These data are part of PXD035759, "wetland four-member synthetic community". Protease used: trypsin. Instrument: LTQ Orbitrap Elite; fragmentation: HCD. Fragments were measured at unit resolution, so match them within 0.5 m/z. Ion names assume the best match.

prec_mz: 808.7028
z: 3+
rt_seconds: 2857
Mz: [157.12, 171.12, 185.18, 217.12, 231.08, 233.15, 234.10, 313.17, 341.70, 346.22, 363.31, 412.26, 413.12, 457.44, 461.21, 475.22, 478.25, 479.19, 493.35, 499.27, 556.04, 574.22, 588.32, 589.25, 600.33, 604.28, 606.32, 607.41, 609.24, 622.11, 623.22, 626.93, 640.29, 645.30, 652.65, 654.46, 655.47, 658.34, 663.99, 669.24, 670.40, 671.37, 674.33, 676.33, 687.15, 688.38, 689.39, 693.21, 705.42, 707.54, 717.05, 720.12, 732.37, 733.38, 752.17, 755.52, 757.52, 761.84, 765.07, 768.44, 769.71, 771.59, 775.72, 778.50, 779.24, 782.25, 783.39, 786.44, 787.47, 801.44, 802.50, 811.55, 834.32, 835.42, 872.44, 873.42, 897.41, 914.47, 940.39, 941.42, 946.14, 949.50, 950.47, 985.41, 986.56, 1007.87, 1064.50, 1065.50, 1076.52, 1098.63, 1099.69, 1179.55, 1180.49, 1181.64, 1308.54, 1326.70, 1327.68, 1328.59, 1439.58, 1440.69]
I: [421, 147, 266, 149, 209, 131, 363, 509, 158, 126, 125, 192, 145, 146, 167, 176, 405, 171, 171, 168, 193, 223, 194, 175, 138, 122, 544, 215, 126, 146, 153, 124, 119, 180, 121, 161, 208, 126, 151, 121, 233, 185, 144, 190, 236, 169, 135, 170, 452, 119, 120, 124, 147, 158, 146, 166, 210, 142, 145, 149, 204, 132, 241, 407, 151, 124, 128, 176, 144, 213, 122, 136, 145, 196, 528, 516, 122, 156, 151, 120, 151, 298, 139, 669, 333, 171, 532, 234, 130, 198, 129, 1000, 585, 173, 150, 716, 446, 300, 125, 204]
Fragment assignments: 157.12 -> a2; 185.18 -> b2; 217.12 -> y2-NH3; 234.10 -> y2; 313.17 -> b3; 346.22 -> y3-NH3; 363.31 -> y3; 412.26 -> b4; 461.21 -> y4-NH3; 475.22 -> y8++; 478.25 -> y4; 479.19 -> y4 isotope; 499.27 -> b5; 588.32 -> y5-H2O; 600.33 -> a6; 606.32 -> y5; 607.41 -> y5 isotope; 663.99 -> y11++; 705.42 -> y6; 834.32 -> y14++ or y7; 872.44 -> b8; 949.50 -> y8; 950.47 -> y8 isotope; 985.41 -> b9; 986.56 -> b9 isotope; 1064.50 -> y9; 1065.50 -> y9 isotope; 1098.63 -> b10; 1099.69 -> b10 isotope; 1179.55 -> y10; 1180.49 -> y10 isotope; 1326.70 -> y11; 1327.68 -> y11 isotope; 1439.58 -> y12
ID: AIQVSEEDILFDDDEVQDESK (0.99)
Chemical formula: C102H158N24O44; Calculated mass: 2423.0864 Da; Bonds covered: 15 of 20; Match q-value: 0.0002; Organism: Ruminiclostridium cellulolyticum; Precursor neutral mass: 2423.087 Da; Order not fixed by the main ion series: A1-I2, E6-D8, D14-E15, S20-K21